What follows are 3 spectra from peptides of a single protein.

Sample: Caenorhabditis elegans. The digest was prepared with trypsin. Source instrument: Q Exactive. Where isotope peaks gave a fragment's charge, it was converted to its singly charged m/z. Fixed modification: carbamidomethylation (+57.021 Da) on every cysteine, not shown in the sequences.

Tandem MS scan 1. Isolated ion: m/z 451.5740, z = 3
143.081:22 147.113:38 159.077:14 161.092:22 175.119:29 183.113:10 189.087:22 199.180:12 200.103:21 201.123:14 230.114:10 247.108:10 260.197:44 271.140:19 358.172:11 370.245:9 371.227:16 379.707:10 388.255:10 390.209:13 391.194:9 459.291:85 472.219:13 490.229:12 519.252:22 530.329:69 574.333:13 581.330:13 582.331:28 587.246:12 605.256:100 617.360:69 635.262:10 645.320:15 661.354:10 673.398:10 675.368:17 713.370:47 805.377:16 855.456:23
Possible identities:
  EYKSDLSAAQLK (prob. 99%)
Marked peaks: y1 147.113 | y2 260.197 | y3 388.255 | y4 459.291 | y5 530.329 | y6 617.360 | y3-H2O 370.245 | y3-NH3 371.227 | b4-H2O 490.229 | b5-H2O 605.256 | b7-H2O 805.377 | AA internal 143.081 | SA internal 159.077 | LS-H2O internal 183.113 | AQ internal 200.103 | LS internal 201.123 | SAA internal 230.114 | AAQ internal 271.140 | SAAQ internal 358.172

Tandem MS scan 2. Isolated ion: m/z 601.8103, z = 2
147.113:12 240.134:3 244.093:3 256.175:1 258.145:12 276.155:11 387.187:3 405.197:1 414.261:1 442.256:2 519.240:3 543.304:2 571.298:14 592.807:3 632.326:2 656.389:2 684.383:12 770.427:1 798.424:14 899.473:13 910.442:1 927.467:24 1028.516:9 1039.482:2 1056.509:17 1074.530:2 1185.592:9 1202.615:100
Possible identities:
  RVWEINEEK (prob. 99%)
Marked peaks: y1 147.113 | y2 276.155 | y3 405.197 | y4 519.240 | y5 632.326 | b2 256.175 | b3 442.256 | b4 571.298 | b5 684.383 | b6 798.424 | b7 927.467 | b8 1056.509 | y2-H2O 258.145 | y3-H2O 387.187 | b7-NH3 910.442 | b8-NH3 1039.482 | a3 414.261 | a4 543.304 | a5 656.389 | a6 770.427 | a7 899.473 | a8 1028.516 | prec-H2O²⁺ 592.807 | prec 1202.615 | NE internal 244.093

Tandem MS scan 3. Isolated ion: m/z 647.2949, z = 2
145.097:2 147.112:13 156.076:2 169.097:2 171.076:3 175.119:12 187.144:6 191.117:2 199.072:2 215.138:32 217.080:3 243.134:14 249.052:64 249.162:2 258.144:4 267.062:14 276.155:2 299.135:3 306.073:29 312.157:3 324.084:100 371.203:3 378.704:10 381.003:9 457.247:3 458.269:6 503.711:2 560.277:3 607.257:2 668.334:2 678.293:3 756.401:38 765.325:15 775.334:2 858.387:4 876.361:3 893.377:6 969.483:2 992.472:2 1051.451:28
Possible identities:
  LESAQSADSEEK (prob. 99%)
Marked peaks: y1 147.112 | y2 276.155 | y5 607.257 | y6 678.293 | y7 765.325 | y8 893.377 | y10 1051.451 | b2 243.134 | y2-H2O 258.144 | y8-NH3 876.361 | b3-H2O 312.157 | a2 215.138

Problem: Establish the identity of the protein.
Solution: AMPK1_CBM domain-containing protein (CELE_F46H5.7, H2L049).

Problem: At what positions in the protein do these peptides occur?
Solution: EYKSDLSAAQLK (189-200), LESAQSADSEEK (208-219), RVWEINEEK (372-380).

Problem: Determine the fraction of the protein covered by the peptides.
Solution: 33 of 578 residues (6%).